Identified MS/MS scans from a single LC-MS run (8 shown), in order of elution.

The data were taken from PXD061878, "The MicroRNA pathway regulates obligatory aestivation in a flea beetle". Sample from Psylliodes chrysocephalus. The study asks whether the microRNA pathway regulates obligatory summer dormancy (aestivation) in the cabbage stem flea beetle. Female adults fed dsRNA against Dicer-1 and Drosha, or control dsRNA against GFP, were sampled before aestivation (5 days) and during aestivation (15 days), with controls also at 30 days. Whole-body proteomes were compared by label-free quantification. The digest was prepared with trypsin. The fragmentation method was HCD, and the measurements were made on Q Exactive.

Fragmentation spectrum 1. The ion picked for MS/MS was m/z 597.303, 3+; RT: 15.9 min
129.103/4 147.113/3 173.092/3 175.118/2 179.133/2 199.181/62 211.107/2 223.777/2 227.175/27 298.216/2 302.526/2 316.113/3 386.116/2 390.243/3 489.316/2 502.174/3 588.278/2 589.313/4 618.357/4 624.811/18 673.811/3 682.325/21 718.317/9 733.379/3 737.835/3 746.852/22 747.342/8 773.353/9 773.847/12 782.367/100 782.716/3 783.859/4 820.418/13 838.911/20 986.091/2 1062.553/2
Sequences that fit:
1) LLAEDADNKSDEVSRK (confidence 0.99)
Chemical formula: C73H124N22O30; Cleavages seen: 12 of 15; Protein's organism: Psylliodes chrysocephalus
Ions assigned: 129.103 is y1-H2O; 147.113 is y1; 199.181 is a2; 227.175 is b2; 298.216 is b3; 316.113 is internal-AED; 390.243 is y3; 489.316 is y4; 618.357 is y5; 624.811 is y11++; 673.811 is y12-NH3++; 682.325 is y12++; 733.379 is y6; 737.835 is y13-H2O++; 746.852 is y13++; 773.353 is y14-H2O++; 773.847 is y14-NH3++; 782.367 is y14++; 820.418 is y7; 838.911 is y15++; 1062.553 is y9

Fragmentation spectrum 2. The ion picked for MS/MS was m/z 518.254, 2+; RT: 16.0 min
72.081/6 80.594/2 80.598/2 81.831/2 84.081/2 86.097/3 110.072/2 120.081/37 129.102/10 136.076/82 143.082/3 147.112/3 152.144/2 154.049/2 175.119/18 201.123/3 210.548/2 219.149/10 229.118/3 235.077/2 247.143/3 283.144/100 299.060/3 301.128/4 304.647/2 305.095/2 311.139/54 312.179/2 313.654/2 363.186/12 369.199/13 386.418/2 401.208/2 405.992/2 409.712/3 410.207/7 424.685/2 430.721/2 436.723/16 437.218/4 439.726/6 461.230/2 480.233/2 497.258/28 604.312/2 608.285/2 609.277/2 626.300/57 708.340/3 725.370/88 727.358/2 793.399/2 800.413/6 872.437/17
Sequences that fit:
1) YFVEQGHR (confidence 0.99)
Chemical formula: C47H66N14O13; Cleavages seen: 7 of 7; Protein's organism: Psylliodes chrysocephalus
Ions assigned: 72.081 is immonium V; 110.072 is immonium H; 120.081 is immonium F; 136.076 is immonium Y; 175.119 is y1; 201.123 is internal-VE-CO; 219.149 is internal-FV-CO; 229.118 is internal-VE; 247.143 is internal-FV; 283.144 is a2; 304.647 is y5-H2O++; 311.139 is b2; 312.179 is y2; 313.654 is y5++; 363.186 is y6++; 369.199 is y3; 410.207 is b3; 436.723 is y7++; 480.233 is y4-NH3; 497.258 is y4; 608.285 is y5-H2O; 609.277 is y5-NH3; 626.300 is y5; 708.340 is y6-NH3; 725.370 is y6; 872.437 is y7

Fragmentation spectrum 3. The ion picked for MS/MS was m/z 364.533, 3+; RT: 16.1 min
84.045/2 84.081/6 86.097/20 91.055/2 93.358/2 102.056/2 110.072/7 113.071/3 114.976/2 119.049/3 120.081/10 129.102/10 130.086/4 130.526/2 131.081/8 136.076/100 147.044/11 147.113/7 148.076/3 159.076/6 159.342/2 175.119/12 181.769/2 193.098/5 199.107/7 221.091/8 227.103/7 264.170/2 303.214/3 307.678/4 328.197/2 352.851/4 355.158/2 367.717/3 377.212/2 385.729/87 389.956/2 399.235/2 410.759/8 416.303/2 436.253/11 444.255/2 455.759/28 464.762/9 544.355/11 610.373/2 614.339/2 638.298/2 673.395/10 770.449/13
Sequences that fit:
1) YGTPEQLKR (confidence 0.99)
Chemical formula: C48H78N14O15; Cleavages seen: 8 of 8; Protein's organism: Psylliodes chrysocephalus
Ions assigned: 84.045 is immonium E-H2O; 84.081 is immonium K-NH3; 86.097 is immonium L/I; 102.056 is immonium E; 131.081 is internal-GT-CO; 136.076 is immonium Y; 159.076 is internal-GT; 175.119 is y1; 193.098 is a2; 199.107 is internal-TP; 221.091 is b2; 227.103 is internal-PE; 264.170 is y4-NH3++; 303.214 is y2; 328.197 is y5-H2O++; 355.158 is internal-PEQ; 377.212 is y6-NH3++; 385.729 is y6++; 416.303 is y3; 436.253 is y7++; 455.759 is y8-H2O++; 464.762 is y8++; 544.355 is y4; 673.395 is y5; 770.449 is y6

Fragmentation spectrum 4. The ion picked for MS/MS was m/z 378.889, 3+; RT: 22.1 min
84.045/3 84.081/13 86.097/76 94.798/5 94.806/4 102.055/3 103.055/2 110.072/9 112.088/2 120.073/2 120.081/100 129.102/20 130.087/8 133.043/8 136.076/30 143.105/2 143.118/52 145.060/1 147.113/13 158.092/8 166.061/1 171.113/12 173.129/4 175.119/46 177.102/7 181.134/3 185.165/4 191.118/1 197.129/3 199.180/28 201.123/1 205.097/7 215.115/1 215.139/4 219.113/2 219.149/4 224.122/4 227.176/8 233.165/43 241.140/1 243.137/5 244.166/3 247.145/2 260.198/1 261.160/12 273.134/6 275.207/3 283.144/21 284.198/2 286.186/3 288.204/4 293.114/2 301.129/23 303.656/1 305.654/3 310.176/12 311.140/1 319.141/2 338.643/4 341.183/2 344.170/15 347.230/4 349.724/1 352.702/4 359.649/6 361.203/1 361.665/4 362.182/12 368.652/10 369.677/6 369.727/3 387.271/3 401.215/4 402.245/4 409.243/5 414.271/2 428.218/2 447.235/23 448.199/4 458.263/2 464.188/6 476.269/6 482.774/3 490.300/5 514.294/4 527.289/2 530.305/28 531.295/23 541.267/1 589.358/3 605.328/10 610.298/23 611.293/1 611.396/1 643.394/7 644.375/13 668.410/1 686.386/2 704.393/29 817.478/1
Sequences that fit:
1) AVFIVDTNKK (confidence 0.99)
Chemical formula: C52H87N13O15; Cleavages seen: 7 of 9; Protein's organism: Psylliodes chrysocephalus
Ions assigned: 84.081 is immonium K-NH3; 86.097 is immonium L/I; 120.081 is immonium F; 129.102 is y1-H2O; 130.087 is y1-NH3; 143.118 is a2; 147.113 is y1; 171.113 is b2; 275.207 is y2; 352.702 is y6++; 409.243 is y7++; 482.774 is y8++; 490.300 is y4; 605.328 is y5; 686.386 is y6-H2O; 704.393 is y6; 817.478 is y7

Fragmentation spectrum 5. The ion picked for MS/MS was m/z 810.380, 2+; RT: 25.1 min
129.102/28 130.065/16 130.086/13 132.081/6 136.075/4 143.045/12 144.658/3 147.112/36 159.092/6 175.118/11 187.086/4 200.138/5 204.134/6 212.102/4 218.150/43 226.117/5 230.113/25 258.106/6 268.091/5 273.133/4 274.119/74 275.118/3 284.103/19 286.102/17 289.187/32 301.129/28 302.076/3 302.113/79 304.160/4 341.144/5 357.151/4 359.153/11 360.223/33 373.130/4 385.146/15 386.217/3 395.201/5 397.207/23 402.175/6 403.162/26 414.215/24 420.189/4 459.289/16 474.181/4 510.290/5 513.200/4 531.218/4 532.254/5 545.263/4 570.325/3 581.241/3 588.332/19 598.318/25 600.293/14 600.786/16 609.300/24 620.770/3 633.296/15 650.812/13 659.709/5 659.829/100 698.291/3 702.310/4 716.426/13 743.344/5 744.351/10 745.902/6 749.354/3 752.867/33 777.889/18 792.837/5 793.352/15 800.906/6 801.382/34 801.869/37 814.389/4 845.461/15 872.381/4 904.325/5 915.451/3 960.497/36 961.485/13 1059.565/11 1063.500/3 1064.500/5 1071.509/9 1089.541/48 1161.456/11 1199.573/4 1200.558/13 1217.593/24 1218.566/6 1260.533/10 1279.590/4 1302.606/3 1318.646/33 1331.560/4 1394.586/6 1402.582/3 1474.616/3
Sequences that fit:
1) DWTQEDEKEVAAAK (confidence 0.99)
Chemical formula: C69H106N18O27; Cleavages seen: 13 of 13; Protein's organism: Psylliodes chrysocephalus
Ions assigned: 129.102 is y1-H2O; 130.086 is y1-NH3; 147.112 is y1; 159.092 is immonium W; 200.138 is y2-H2O; 212.102 is internal-TQ-H2O; 218.150 is y2; 230.113 is internal-TQ; 258.106 is internal-QE; 274.119 is a2; 284.103 is b2-H2O; 289.187 is y3; 302.113 is b2; 341.144 is internal-TQE-H2O; 359.153 is internal-TQE; 360.223 is y4; 385.146 is b3-H2O; 403.162 is b3; 459.289 is y5; 474.181 is internal-TQED; 513.200 is b4-H2O; 531.218 is b4; 570.325 is y6-H2O; 581.241 is b9++; 588.332 is y6; 600.293 is y11-H2O++; 600.786 is y11-NH3++; 609.300 is y11++; 650.812 is y12-H2O++; 659.829 is y12++; 716.426 is y7; 744.351 is y13-NH3++; 752.867 is y13++; 801.382 is parent-H2O++; 801.869 is parent-NH3++; 845.461 is y8; 904.325 is b7; 960.497 is y9; 1089.541 is y10; 1161.456 is b9; 1199.573 is y11-H2O; 1200.558 is y11-NH3; 1217.593 is y11; 1260.533 is b10; 1318.646 is y12; 1331.560 is b11

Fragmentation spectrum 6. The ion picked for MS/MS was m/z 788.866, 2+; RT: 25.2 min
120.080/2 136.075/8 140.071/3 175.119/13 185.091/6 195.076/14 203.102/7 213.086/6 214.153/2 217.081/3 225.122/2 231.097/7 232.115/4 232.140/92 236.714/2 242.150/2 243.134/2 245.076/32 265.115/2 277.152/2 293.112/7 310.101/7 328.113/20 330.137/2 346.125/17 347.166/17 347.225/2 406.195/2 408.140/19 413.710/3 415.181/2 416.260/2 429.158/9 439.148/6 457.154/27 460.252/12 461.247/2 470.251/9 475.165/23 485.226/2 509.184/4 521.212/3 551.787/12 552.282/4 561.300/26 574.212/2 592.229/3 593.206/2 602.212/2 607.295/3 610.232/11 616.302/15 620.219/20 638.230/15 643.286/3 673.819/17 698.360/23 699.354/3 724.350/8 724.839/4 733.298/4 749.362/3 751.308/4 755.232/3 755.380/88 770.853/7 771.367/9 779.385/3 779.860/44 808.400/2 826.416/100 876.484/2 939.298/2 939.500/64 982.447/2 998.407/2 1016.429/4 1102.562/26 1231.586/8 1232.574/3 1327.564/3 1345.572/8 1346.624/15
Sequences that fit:
1) ETDEYLAGHTIDGR (confidence 0.99)
Chemical formula: C66H101N19O26; Cleavages seen: 13 of 13; Protein's organism: Psylliodes chrysocephalus
Ions assigned: 136.075 is immonium Y; 175.119 is y1; 203.102 is a2; 213.086 is b2-H2O; 217.081 is internal-TD; 231.097 is b2; 232.140 is y2; 242.150 is internal-LAG; 245.076 is internal-DE; 277.152 is internal-YL; 293.112 is internal-EY; 328.113 is b3-H2O; 330.137 is y3-NH3; 346.125 is b3; 347.166 is y3; 406.195 is internal-EYL; 408.140 is internal-DEY; 413.710 is y8++; 457.154 is b4-H2O; 460.252 is y4; 461.247 is y9-H2O++; 470.251 is y9++; 475.165 is b4; 509.184 is internal-TDEY; 551.787 is y10++; 561.300 is y5; 607.295 is y11-H2O++; 610.232 is a5; 616.302 is y11++; 620.219 is b5-H2O; 638.230 is b5; 673.819 is y12++; 698.360 is y6; 724.350 is y13++; 733.298 is b6-H2O; 751.308 is b6; 755.380 is y7; 779.860 is parent-H2O++; 808.400 is y8-H2O; 826.416 is y8; 939.500 is y9; 998.407 is b9-H2O; 1016.429 is b9; 1102.562 is y10; 1231.586 is y11; 1327.564 is b12-H2O; 1345.572 is b12; 1346.624 is y12

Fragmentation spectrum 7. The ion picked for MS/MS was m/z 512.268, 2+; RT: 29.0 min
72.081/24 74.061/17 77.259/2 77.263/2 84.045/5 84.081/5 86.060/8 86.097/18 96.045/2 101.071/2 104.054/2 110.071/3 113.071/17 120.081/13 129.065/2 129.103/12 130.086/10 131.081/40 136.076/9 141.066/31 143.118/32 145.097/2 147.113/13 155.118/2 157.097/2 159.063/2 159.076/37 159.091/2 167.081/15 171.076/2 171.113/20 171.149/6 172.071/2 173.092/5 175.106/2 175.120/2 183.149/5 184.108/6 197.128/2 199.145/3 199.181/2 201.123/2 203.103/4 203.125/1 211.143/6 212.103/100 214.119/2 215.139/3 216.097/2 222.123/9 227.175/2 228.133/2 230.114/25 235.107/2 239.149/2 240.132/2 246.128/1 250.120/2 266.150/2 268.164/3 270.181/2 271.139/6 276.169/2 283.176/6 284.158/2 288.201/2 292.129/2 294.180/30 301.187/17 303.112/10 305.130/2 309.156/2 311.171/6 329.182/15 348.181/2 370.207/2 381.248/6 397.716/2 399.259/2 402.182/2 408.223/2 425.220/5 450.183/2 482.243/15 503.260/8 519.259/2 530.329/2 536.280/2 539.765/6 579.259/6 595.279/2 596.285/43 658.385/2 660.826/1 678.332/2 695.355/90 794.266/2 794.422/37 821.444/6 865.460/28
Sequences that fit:
1) GTAVVNGMFK (confidence 0.99)
Chemical formula: C45H74N12O13S; Cleavages seen: 8 of 9; Protein's organism: Psylliodes chrysocephalus
Ions assigned: 72.081 is immonium V; 74.061 is immonium T; 84.081 is immonium K-NH3; 104.054 is immonium M; 120.081 is immonium F; 129.103 is y1-H2O; 130.086 is y1-NH3; 131.081 is a2; 141.066 is b2-H2O; 143.118 is internal-AV-CO; 145.097 is internal-TA-CO; 147.113 is y1; 159.076 is b2; 171.113 is internal-AV; 171.149 is internal-VV-CO; 172.071 is internal-NG; 173.092 is internal-TA; 199.145 is internal-VV; 212.103 is b3-H2O; 214.119 is internal-VN; 230.114 is b3; 270.181 is internal-AVV; 271.139 is internal-VNG; 276.169 is y2-H2O; 294.180 is y2; 301.187 is a4; 303.112 is internal-NGM; 311.171 is b4-H2O; 329.182 is b4; 348.181 is y6++; 370.207 is internal-VVNG; 397.716 is y7++; 402.182 is internal-VNGM; 425.220 is y3; 450.183 is internal-NGMF; 482.243 is y4; 503.260 is parent-H2O++; 579.259 is y5-NH3; 596.285 is y5; 678.332 is y6-NH3; 695.355 is y6; 794.422 is y7; 865.460 is y8

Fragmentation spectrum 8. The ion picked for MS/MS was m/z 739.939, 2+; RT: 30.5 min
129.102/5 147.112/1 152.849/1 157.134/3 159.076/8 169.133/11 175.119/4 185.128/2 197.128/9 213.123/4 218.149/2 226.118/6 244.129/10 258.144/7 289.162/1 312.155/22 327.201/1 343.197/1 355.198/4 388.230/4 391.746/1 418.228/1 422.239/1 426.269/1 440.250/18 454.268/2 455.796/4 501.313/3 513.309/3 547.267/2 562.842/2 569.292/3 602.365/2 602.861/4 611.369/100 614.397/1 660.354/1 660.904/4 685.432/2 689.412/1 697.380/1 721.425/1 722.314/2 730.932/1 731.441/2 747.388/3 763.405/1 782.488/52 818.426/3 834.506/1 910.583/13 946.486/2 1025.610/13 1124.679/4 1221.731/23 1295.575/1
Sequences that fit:
1) TGVPVDKPALIVNR (confidence 0.99)
Chemical formula: C66H115N19O19; Cleavages seen: 13 of 13; Protein's organism: Psylliodes chrysocephalus
Ions assigned: 157.134 is internal-AL-CO; 159.076 is b2; 169.133 is internal-VP-CO; 175.119 is y1; 185.128 is internal-AL; 197.128 is internal-VP; 244.129 is internal-DK; 258.144 is b3; 289.162 is y2; 312.155 is internal-PVD; 327.201 is a4; 343.197 is internal-VDK; 355.198 is b4; 388.230 is y3; 391.746 is y7++; 426.269 is a5; 440.250 is internal-PVDK; 454.268 is b5; 455.796 is y8++; 501.313 is y4; 513.309 is y9++; 562.842 is y10++; 569.292 is b6; 602.365 is y11-H2O++; 602.861 is y11-NH3++; 611.369 is y11++; 614.397 is y5; 660.904 is y12++; 685.432 is y6; 689.412 is y13++; 697.380 is b7; 730.932 is parent-H2O++; 782.488 is y7; 910.583 is y8; 1025.610 is y9; 1124.679 is y10; 1221.731 is y11